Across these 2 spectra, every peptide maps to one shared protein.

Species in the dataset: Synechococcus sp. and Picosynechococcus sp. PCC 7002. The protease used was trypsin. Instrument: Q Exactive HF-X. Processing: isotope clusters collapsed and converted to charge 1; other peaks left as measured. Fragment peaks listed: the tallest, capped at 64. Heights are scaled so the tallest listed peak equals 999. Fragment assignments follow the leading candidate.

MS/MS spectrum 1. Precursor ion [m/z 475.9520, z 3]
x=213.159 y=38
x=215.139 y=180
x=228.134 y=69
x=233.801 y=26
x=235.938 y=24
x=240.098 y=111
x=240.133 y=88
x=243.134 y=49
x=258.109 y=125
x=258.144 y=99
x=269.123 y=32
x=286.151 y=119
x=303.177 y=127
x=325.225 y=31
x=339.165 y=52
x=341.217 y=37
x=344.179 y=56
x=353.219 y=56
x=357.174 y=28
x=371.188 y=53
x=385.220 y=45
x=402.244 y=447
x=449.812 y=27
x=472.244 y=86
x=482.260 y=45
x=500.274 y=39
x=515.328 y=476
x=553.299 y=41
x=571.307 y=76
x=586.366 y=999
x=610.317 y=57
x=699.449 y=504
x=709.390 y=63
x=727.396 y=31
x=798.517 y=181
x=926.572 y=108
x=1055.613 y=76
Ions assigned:
213.16	int VL
215.14	int TL
228.13	int QV
240.10	int EQ-H2O
240.13	b3-H2O
243.13	int LE
258.11	int EQ
258.14	b3
286.15	y2-NH3
303.18	y2
339.17	int EQV-H2O
341.22	int QVL
344.18	int TLE
353.22	b4-H2O
357.17	int EQV
371.19	int LEQ
385.22	y3-NH3
402.24	y3
482.26	b5-H2O
500.27	b5
515.33	y4
586.37	y5
610.32	b6-H2O
699.45	y6
709.39	b7-H2O
727.40	b7
798.52	y7
926.57	y8
1055.61	y9
Matches:
1) GVTLEQVLAIVQR (99%)

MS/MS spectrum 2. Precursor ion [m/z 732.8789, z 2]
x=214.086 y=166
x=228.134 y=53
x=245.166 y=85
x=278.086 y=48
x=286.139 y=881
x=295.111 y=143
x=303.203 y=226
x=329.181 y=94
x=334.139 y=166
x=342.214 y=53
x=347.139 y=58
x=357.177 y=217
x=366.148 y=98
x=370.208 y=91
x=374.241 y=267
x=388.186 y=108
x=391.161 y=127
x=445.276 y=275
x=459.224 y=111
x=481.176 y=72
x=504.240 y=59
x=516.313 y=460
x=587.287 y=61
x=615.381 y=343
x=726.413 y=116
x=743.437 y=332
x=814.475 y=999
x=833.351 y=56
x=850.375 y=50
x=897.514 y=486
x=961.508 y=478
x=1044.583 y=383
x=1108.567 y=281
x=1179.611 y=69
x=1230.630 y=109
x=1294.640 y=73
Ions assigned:
228.13	int QV
286.14	b3
295.11	int FM[Oxidation]
303.20	y3
329.18	a4
334.14	int DAF
347.14	int M[Oxidation]AQ
357.18	b4
366.15	int AFM[Oxidation]
370.21	int AQVA
374.24	y4
445.28	y5
481.18	int DAFM[Oxidation]
504.24	b5
516.31	y6
615.38	y7
726.41	y8-NH3
743.44	y8
814.48	y9
833.35	b8-NH3
850.38	b8
897.51	y10-CH4SO
961.51	y10
1044.58	y11-CH4SO
1108.57	y11
1179.61	y12
1294.64	y13
Matches:
1) GIDAFM[Oxidation]AQVAAAGVK (99%)

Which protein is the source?
Tryptophan synthase alpha chain (trpA, Q8KX32, Picosynechococcus sp.).

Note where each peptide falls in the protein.
GVTLEQVLAIVQR (75-87), GIDAFMAQVAAAGVK (109-123).

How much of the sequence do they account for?
11% coverage, from 28 of 264 residues.